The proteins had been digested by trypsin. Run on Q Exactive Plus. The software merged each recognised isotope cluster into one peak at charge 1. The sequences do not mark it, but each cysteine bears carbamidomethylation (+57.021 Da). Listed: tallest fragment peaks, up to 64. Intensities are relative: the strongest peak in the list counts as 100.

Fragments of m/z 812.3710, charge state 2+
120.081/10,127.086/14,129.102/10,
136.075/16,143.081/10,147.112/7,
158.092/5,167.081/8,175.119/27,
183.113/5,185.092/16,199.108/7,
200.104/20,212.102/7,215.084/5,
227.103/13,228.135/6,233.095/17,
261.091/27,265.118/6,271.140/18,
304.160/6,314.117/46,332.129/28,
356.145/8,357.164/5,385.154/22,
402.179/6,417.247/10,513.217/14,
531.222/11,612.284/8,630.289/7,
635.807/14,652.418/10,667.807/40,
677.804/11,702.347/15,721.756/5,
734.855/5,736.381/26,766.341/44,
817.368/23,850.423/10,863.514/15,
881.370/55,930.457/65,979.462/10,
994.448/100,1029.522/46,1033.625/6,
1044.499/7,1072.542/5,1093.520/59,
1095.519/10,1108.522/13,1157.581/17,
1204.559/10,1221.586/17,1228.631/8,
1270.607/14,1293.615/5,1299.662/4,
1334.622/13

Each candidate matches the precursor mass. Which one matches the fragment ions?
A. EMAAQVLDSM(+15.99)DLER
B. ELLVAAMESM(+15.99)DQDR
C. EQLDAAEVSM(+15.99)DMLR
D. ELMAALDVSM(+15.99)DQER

A - EMAAQVLDSM(+15.99)DLER. Per candidate, the matched b and y ions number 12 for A, 2 for B, 1 for C and 3 for D.

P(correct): 0.99
Matched peaks: internal AA (143.08) | y1-NH3 (158.09) | y1 (175.12) | internal AQ (200.10) | internal QV (228.14) | a2 (233.10) | b2 (261.09) | internal AAQ (271.14) | y2 (304.16) | b3-H2O (314.12) | b3 (332.13) | b4-H2O (385.15) | internal MAAQ (402.18) | y3 (417.25) | b5-H2O (513.22) | b5 (531.22) | b6-H2O (612.28) | b6 (630.29) | y6-CH4SO (702.35) | y6 (766.34) | y7-CH4SO (817.37) | y7 (881.37) | y8-CH4SO (930.46) | y8 (994.45) | y9-CH4SO (1029.52) | y9 (1093.52) | y10-CH4SO (1157.58) | y10-NH3 (1204.56) | y10 (1221.59) | y12-CH4SO (1299.66)